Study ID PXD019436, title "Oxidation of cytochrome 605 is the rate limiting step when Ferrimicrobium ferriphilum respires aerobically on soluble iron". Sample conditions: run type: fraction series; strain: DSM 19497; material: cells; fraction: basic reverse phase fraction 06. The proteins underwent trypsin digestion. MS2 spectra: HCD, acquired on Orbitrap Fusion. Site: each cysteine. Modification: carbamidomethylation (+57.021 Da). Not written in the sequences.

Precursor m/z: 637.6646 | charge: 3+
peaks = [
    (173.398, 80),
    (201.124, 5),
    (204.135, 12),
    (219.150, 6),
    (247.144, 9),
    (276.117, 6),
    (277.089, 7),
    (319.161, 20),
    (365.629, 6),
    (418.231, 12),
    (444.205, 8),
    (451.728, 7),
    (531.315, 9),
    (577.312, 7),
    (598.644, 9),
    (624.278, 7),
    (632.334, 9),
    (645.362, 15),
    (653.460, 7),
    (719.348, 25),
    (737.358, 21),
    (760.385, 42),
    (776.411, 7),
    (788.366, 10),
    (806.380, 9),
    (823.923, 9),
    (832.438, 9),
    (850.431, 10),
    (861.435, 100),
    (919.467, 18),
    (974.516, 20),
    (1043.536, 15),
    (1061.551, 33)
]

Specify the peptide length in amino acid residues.
A total of 17 residues.

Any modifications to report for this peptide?
Yes. Reportable: oxidation on M3.

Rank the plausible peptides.
VFM(ox)ETLLSLTDNLVDGK
Probability: 99%

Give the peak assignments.
| m/z | ion |
|---|---|
| 861.435 | y8 |
| 760.385 | y7 |
| 1061.551 | y10 |
| 719.348 | b6-H2O |
| 737.358 | b6 |
| 974.516 | y9 |
| 319.161 | y3 |
| 919.467 | b8-H2O |
| 645.362 | y6 |
| 1043.536 | y10-H2O |
| 204.135 | y2 |
| 418.231 | y4 |
| 850.431 | b7 |
| 531.315 | y5 |
| 823.923 | y15-H2O(2+) |
| 832.438 | b7-H2O |
| 247.144 | b2 |
| 277.089 | M(ox)E internal |
| 624.278 | b5 |
| 219.150 | a2 |
| 201.124 | LS internal |

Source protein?
NAD-specific glutamate dehydrogenase (gdhB, A0A0D8FYP6), residues 849 to 865.

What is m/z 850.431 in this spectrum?
At m/z 850.431: b7, corresponding to the first 7 residues (VFMETLL), charge 1+.